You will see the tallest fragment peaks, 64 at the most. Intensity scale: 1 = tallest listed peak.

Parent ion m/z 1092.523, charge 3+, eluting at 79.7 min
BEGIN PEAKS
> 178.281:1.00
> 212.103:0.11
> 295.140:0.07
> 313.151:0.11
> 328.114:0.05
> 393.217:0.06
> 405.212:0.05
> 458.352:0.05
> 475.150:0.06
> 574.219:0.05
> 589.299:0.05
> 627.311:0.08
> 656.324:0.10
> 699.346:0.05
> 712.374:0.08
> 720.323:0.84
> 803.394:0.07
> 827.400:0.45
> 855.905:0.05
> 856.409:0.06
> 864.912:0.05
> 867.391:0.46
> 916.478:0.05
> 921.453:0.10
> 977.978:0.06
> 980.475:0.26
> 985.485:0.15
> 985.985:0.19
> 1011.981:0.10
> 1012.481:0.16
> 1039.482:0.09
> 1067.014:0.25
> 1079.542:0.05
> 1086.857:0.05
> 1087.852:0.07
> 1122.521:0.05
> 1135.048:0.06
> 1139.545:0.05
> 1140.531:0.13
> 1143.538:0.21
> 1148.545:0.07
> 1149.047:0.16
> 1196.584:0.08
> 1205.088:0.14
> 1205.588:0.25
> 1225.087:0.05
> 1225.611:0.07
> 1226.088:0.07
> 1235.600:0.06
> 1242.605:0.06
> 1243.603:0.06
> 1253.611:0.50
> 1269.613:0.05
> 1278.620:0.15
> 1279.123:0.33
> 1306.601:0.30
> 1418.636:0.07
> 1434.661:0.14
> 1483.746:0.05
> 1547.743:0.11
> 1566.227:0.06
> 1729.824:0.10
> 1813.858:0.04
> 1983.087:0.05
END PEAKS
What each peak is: [(212.10, "int(PN)"), (295.14, "int(PNT-H2O)"), (313.15, "int(PNT)"), (328.11, "int(DPD)"), (393.22, "y3"), (405.21, "int(YLQ)"), (475.15, "int(PDDM(ox))"), (574.22, "int(PDDM(ox)V)"), (589.30, "int(PNTYL)"), (627.31, "b12 2+"), (656.32, "y6-CH4SO"), (712.37, "b7"), (720.32, "y6"), (803.39, "y7-CH4SO"), (827.40, "b8"), (855.91, "y13 2+"), (856.41, "y13 2+ isotope"), (864.91, "b16 2+"), (867.39, "y7"), (916.48, "y8-CH4SO"), (921.45, "b17 2+"), (980.48, "y8"), (985.49, "b18 2+"), (985.99, "b18 2+ isotope"), (1011.98, "y16 2+"), (1012.48, "y16 2+ isotope"), (1039.48, "b10"), (1067.01, "b19 2+"), (1079.54, "y9-CH4SO"), (1086.86, "prec-NH3 3+"), (1122.52, "b11-H2O"), (1139.55, "b20-H2O 2+"), (1140.53, "b11"), (1143.54, "y9"), (1148.55, "b20 2+"), (1149.05, "b20 2+ isotope"), (1196.58, "b21-NH3 2+"), (1205.09, "b21 2+"), (1205.59, "b21 2+ isotope"), (1225.09, "y20 2+"), (1225.61, "a12"), (1235.60, "b12-H2O"), (1242.61, "y10-CH4SO"), (1243.60, "y10-CH4SO isotope"), (1253.61, "b12"), (1269.61, "b22-H2O 2+"), (1278.62, "b22 2+"), (1279.12, "b22 2+ isotope"), (1306.60, "y10"), (1434.66, "y11"), (1483.75, "y12-CH4SO"), (1547.74, "y12")]
Putative peptide: ARDVQAADPDTLPNTYLQYYLFPDDM(ox)VK, 0.99
Modified residues: oxidation on M26 | Chemical formula: C147H219N35O48S | Calculated mass: 3274.5492 Da | Backbone bonds with an ion: 14 of 27 | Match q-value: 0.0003 | Protein: Maltose-6'-phosphate glucosidase (glvA, P54716) | Species: Bacillus subtilis | Measured neutral mass: 3274.547 Da | Order not shown by the fragments: A1-A7, P9-D10, P13-T15, P23-D25, M26-K28

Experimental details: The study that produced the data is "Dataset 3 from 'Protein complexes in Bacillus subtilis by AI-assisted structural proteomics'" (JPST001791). Sample from Bacillus subtilis subsp. subtilis str. 168. Cells crosslinked in suspension with DSSO, lysed; soluble proteome fractionated by protein SEC into pools; tryptic digestion; crosslinked peptides enriched by SCX and separated by peptide SEC; Orbitrap Fusion Lumos or Q Exactive HF LC-MS/MS. Sample conditions: strain: 168; material: cells, soluble proteome; treatment: in-cell crosslinking with DSSO; extract: crosslinked peptides enriched by cation exchange and size exclusion chromatography. The peptides result from digestion with trypsin. Instrument of acquisition: Orbitrap Fusion Lumos.